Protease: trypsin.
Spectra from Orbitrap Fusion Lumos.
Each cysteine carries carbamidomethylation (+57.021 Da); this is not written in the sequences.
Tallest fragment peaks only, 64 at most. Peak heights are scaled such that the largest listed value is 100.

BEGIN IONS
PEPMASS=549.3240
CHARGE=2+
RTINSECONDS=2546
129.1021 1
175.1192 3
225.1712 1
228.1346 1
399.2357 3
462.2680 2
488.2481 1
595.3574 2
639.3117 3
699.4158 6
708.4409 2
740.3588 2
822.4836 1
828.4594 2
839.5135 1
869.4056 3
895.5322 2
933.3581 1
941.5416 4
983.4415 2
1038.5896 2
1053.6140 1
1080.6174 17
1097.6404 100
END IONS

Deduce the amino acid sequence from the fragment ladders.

Precursor record: m/z 549.3240 | charge 2+ | neutral mass 1096.633 Da.

For the y series, read from the C-terminus and start from water plus a proton (19.018):
y1 175.1192: +156.1014 = R
y(n) 699.4158: +524.2966 = a gap, left open
y(n) 828.4594: +129.0436 = E
y(n) 941.5416: +113.0822 = L/I
Difference between MH+ and the last y ion: 156.10 = R

b ladder, read from the N-terminal end, beginning with a proton (1.007):
b(n) 399.2357: +398.2284 = a gap, left open
b(n) 595.3574: +196.1217 = a gap, perhaps P + V
b(n) 708.4409: +113.0835 = L/I
b(n) 822.4836: +114.0427 = N
(MH+ - H2O) less the final b ion: 257.15 = a gap, perhaps E + K, or R + T

Between the cleavages of b 822.4836 and y 175.1192, by the precursor mass: 101.05 = T

These singly charged ions give only part of the sequence: RLE[196.1217]LNTR. L = Leu or Ile.

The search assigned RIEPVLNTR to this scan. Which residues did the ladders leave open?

196.1217 Da is PV, whose residues add up to 196.121.
Its calculated mass is 1096.635 Da, and the precursor gives 1096.633.

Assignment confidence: confident
Matched peaks:
175.1192: y1 +R
699.4158: y6
828.4594: y7 +E
941.5416: y8 +I
399.2357: b3 +RIE
595.3574: b5 +PV
708.4409: b6 +L
822.4836: b7 +N
462.2680: b8 2+ +T
1097.6404: precursor